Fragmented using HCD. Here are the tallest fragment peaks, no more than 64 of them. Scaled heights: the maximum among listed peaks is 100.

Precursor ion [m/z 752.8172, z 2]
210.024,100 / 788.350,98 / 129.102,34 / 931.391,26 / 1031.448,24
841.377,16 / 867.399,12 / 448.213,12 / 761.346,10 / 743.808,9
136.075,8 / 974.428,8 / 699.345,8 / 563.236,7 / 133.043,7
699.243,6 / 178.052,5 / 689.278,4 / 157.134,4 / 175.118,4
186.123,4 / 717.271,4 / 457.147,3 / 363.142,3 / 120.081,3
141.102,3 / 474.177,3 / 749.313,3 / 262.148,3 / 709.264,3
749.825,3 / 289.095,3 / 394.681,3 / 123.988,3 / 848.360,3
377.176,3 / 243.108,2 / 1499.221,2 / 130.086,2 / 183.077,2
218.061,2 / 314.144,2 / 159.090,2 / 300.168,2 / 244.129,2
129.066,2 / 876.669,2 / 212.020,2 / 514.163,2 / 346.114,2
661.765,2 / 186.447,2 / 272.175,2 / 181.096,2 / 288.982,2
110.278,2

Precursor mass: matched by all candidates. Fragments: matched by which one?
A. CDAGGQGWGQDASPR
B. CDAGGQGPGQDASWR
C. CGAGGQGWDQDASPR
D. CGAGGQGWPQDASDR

The answer is D, CGAGGQGWPQDASDR. b and y ions matched to peaks: 2 for A, 1 for B, 10 for C and 12 for D.

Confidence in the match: confident
Identified fragments:
788.350 y7
1031.448 y9
448.213 y4
743.808 precursor-H2O^2
974.428 y8
563.236 y5
133.043 a2
689.278 a8
175.118 y1
717.271 b8
457.147 b6-NH3
474.177 b6
289.095 b4
394.681 y7^2
377.176 y3
243.108 internal-GGQ
314.144 internal-AGGQ
159.090 immonium W
514.163 b7-NH3
346.114 b5